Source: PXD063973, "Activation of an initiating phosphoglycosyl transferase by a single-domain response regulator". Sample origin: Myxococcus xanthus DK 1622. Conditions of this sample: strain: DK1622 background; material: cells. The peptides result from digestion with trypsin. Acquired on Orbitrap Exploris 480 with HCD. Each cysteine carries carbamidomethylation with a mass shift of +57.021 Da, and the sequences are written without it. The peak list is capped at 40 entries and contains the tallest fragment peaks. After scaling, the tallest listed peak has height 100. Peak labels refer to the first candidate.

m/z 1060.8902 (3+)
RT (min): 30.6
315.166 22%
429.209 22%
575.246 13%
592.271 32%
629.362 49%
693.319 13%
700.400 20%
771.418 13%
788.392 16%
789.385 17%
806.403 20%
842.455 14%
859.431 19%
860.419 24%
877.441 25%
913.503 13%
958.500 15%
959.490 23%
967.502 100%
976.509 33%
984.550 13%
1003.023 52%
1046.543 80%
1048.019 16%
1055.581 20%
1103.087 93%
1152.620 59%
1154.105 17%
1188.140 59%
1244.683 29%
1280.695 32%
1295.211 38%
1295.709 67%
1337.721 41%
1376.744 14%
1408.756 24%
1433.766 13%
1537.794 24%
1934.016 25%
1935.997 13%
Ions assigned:
629.36: y_6
700.40: y_7 +A
913.50: y_10 +AAA
984.55: y_11 +A
1055.58: y_12 +A
1280.70: y_15 +PGA
1337.72: y_16 +G
1408.76: y_17 +A
1537.79: y_18 +E
1934.02: y_22
967.50: y_22++
1003.02: y_23++ +A
1046.54: y_24++ +S
1103.09: y_25++ +I
1152.62: y_26++ +V
1188.14: y_27++ +A
1244.68: y_28++ +L
1295.21: y_29++ +T
1376.74: y_30++ +Y
1433.77: y_31++ +N
315.17: b_3 +TNV
429.21: b_4 +N
592.27: b_5 +Y
693.32: b_6 +T
806.40: b_7 +L
877.44: b_8 +A
976.51: b_9 +V
575.25: b_5-NH3
788.39: b_7-H2O
789.39: b_7-NH3
859.43: b_8-H2O
860.42: b_8-NH3
958.50: b_9-H2O
959.49: b_9-NH3
1295.71: y_29++ M+1
Putative IDs:
1. TNVNYTLAVISAPEAVEAGPGAAAAAAAPAKDAK (high)
Mods: none
Precursor mass error: +0.8 ppm
Share of listed intensity explained: 94%
Protein match: Large ribosomal subunit protein bL25 (rplY, Q1D293)
Protein positions: 174-207
Stretches of unproven order: T1-V3, P13-V16, P20-A22, P29-K34